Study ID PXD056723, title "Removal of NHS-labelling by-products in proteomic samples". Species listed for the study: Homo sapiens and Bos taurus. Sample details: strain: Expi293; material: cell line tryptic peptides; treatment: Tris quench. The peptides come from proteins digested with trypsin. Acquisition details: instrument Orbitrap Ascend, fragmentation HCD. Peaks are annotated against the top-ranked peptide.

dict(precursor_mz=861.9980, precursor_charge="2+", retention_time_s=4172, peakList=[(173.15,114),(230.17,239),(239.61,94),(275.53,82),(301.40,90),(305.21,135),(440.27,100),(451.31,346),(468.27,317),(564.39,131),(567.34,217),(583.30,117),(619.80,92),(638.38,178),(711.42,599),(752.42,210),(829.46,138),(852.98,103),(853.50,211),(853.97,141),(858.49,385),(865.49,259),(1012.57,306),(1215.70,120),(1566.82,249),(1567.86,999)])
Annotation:
- 451.31: y1
- 711.42: y3
- 858.49: y4
- 468.27: b1
- 567.34: b2
- 638.38: b3
- 752.42: b4
- 865.49: b5
- 1012.57: b6
- 440.27: a1
- 852.98: precursor-H2O^2+
- 853.50: precursor-NH3^2+
- 305.21: tag ion
Putative peptide: [TMTpro]-YVANLFPYK[TMTpro], 0.90; else [TMTpro]-YVANIFPYK[TMTpro], 0.10
The I/L forms fit the peaks equally well.
PTMs: a TMTpro tag on the N-terminus and a TMTpro tag on K9
Molecular formula: C72[13C]14H129N13[15N]4O19
Theoretical neutral mass: 1722.0002 Da
Precursor error: -10.9 ppm
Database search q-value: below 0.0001
Neutral mass: 1721.981 Da
Stretches of unproven order: P7-Y8